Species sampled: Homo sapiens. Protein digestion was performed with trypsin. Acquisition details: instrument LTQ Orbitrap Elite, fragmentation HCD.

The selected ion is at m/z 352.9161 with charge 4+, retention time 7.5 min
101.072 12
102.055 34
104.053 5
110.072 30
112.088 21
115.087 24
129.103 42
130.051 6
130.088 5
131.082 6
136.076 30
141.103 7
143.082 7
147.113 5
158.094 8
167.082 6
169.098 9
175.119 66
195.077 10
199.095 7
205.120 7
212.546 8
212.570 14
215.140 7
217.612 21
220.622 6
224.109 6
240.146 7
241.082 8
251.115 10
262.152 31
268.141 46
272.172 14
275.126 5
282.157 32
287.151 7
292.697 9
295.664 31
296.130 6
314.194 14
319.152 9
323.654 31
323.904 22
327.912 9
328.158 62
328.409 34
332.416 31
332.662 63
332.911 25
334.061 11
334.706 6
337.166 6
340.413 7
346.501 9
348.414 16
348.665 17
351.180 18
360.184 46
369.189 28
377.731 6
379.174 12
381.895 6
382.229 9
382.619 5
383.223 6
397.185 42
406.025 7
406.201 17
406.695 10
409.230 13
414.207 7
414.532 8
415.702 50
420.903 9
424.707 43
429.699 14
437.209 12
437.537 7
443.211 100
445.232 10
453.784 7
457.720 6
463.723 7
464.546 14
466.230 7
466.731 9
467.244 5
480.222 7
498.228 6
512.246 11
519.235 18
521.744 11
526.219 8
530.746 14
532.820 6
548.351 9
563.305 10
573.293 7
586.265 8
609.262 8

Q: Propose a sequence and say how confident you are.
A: QREM[Oxidation]EEQMRR, 0.98

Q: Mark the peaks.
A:
  101.07 a1
  102.06 immonium E
  104.05 immonium M
  112.09 immonium R-NH3
  158.09 y1-NH3
  175.12 y1
  199.10 b3-NH3^2+
  268.14 b2-NH3
  287.15 y4-NH3^2+
  295.66 y4^2+
  314.19 y2-NH3
  348.41 precursor-H2O^4+
  348.67 precursor-NH3^4+
  351.18 y5-H2O^2+
  360.18 y5^2+
  397.19 b3-NH3
  414.21 b3
  415.70 y6-H2O^2+
  424.71 y6^2+
  445.23 y3-NH3
  498.23 y7^2+
  573.29 y4-NH3
  609.26 b9-NH3^2+